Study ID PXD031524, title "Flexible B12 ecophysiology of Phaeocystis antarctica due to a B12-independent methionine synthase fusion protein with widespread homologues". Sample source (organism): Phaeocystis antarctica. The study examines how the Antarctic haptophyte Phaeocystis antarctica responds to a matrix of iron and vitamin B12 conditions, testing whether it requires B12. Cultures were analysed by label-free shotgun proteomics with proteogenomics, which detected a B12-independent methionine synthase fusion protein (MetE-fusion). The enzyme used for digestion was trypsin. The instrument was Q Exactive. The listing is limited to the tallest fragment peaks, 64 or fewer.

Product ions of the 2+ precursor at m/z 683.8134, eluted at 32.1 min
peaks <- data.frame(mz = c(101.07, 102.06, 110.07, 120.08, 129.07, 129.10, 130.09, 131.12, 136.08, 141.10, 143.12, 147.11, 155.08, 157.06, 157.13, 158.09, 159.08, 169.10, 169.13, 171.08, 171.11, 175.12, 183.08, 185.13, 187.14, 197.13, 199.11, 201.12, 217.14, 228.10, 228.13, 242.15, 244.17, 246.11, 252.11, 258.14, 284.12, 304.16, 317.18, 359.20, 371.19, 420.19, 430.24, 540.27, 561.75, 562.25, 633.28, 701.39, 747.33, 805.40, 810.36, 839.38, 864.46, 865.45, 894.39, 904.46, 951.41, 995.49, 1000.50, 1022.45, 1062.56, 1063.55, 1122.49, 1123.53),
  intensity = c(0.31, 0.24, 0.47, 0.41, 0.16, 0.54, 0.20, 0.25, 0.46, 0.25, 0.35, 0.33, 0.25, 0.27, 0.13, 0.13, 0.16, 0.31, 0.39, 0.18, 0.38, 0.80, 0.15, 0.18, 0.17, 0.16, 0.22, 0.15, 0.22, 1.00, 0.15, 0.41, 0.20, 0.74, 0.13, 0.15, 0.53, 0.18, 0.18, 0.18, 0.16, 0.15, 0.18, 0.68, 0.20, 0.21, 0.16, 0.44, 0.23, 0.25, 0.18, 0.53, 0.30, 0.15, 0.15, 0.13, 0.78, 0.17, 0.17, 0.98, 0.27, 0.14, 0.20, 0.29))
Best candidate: SSAVAGFNAEEER
Chance of being right: 99%
Mods: none
Molecular formula: C56H87N17O23
Theoretical neutral mass: 1365.6161 Da
Error: -2.8 ppm
Backbone bonds with an ion: 9 of 12
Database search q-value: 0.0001
Protein: Uncharacterized protein (PANT1444_LOCUS8815, A0A7S0EL18)
Position in protein: 50-62
Neutral mass: 1365.612 Da
Order not shown by the fragments: S1-A3
Ion assignments: 228.10 b(3)-H2O, 1022.45 y(9), 175.12 y(1), 951.41 y(8), 246.11 b(3), 120.08 F immonium, 242.15 internal-AVA, 157.06 b(2)-H2O, 102.06 E immonium, 747.33 y(6), 562.25 y(4), 304.16 y(2), 633.28 y(5), 894.39 y(7), 228.13 internal-VAG, 258.14 internal-SAV, 158.09 y(1)-NH3